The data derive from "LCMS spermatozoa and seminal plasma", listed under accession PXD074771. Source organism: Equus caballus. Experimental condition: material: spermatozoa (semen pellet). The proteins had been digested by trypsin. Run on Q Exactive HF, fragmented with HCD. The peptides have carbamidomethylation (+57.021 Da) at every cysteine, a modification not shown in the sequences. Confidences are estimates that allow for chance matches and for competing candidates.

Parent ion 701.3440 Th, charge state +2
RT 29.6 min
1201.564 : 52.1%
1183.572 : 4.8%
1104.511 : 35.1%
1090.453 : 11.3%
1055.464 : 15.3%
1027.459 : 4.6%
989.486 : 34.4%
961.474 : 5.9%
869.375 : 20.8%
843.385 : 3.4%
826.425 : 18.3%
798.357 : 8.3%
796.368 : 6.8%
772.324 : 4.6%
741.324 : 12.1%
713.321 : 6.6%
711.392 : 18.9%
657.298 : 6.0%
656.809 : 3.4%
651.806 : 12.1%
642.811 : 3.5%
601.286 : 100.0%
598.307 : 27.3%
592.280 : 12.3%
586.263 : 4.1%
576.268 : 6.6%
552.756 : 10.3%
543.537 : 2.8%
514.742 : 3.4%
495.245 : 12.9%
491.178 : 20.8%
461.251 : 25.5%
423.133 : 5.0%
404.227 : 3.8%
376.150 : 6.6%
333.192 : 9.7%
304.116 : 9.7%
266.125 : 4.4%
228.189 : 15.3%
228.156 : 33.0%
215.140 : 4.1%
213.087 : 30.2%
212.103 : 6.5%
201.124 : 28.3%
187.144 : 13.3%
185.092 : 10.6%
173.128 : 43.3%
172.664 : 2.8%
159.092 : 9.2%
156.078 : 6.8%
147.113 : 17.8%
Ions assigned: 147.113 y1, 333.192 y2, 404.227 y3, 461.251 y4, 598.307 y5, 711.392 y6, 826.425 y7, 989.486 y8, 495.245 y8^2, 1104.511 y9, 552.756 y9^2, 1201.564 y10, 601.286 y10^2, 651.806 y11^2, 201.124 b2, 576.268 b5, 592.280 y10-H2O^2, 642.811 y11-H2O^2, 173.128 a2, 185.092 int(PD-CO), 213.087 int(PD), 266.125 int(HGA), 376.150 int(PDY), 491.178 int(PDYD), 741.324 int(PDYDLH), 159.092 W immonium
What it could be:
- VTPDYDLHGAWK (99%)
PTMs: none
Mass error: +0.7 ppm
Explained intensity: 73%
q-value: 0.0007
Neutral mass: 1400.673 Da